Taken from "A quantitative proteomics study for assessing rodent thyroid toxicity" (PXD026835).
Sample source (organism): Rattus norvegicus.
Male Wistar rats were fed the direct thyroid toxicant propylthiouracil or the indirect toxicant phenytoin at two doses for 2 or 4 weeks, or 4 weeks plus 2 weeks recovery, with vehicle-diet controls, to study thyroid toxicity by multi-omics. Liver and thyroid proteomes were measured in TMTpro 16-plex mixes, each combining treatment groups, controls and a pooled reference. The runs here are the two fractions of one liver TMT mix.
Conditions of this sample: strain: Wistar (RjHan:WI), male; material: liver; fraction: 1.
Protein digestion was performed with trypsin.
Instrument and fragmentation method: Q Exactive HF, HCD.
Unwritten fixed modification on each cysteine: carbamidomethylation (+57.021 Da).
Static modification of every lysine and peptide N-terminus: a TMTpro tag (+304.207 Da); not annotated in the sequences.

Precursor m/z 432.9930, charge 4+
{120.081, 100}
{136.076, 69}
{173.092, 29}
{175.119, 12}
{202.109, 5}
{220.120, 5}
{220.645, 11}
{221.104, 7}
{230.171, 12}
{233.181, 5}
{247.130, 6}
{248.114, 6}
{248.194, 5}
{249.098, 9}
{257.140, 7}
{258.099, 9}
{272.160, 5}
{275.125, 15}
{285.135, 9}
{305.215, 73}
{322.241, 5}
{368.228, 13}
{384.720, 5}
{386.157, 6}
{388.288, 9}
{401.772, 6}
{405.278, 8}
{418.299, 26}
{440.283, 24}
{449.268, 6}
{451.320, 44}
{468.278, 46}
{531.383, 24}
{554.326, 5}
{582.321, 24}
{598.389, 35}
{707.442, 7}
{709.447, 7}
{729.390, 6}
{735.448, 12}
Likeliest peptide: YNFQHHFK
Reliability: 0.99
Next best: none close
Mods: only the fixed ones; Mass error: +2.1 ppm; Bond coverage: 6 of 7; Protein match: Inter alpha-trypsin inhibitor, heavy chain 4 (Itih4, F7EYF5); Organism: Rattus norvegicus; Measured neutral mass: 1727.943 Da; Order not fixed by the main ion series: Q4-H5
Ions assigned: F immonium (120.081); Y immonium (136.076); HH-CO internal (247.130); HF-CO internal (257.140); HH internal (275.125); HF internal (285.135); intact tag (305.215); y3++ (368.228); a1 (440.283); y1 (451.320); b1 (468.278); a2 (554.326); b2 (582.321); y2 (598.389); b3 (729.390); y3 (735.448)